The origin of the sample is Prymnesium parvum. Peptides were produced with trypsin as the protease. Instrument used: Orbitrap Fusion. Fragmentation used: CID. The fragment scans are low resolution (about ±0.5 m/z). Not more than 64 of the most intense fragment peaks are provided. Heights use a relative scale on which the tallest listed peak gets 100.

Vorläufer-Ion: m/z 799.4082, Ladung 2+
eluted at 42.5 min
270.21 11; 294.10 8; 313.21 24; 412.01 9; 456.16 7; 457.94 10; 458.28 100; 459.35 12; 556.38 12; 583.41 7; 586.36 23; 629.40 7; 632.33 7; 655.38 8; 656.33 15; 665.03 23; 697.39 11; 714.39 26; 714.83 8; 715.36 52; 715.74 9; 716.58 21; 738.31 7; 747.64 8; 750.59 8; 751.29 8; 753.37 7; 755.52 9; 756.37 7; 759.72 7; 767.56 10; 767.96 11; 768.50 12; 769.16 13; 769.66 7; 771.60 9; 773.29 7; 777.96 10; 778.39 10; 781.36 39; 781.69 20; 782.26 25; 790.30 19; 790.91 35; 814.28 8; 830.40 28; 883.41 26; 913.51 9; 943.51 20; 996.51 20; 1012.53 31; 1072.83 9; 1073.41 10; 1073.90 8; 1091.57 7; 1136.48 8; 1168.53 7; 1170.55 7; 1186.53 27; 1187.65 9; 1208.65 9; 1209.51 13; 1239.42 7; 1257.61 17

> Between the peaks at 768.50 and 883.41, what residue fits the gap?
A difference of 114.91 is observed; it matches aspartate (D), residue mass 115.03.

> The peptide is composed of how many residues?
The peptide is 15 residues long.

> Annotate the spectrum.
458.28	y4
586.36	y5 +K
715.36	y6 +E
830.40	y7 +D
943.51	y8 +L
1186.53	y10 +NE
1257.61	y11 +A
629.40	y11++
665.03	y12++ +A
714.39	y13++ +V
270.21	b3 +AVV
655.38	b7
768.50	b8 +L
883.41	b9 +D
1012.53	b10 +E
697.39	y6-H2O
1168.53	y10-H2O
313.21	a4
790.91	precursor-H2O++
459.35	y4 isotope
1187.65	y10 isotope

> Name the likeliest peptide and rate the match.
1) AVVAANELDEKPGER	0.99

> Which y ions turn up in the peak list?
y4, y5, y6, y7, y8, y10, y11, y12 and y13.

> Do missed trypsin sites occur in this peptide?
No missed sites.

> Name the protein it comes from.
Phosphoglycolate phosphatase (AB1Y20_006608, A0AB34IXV8), residues 145 to 159.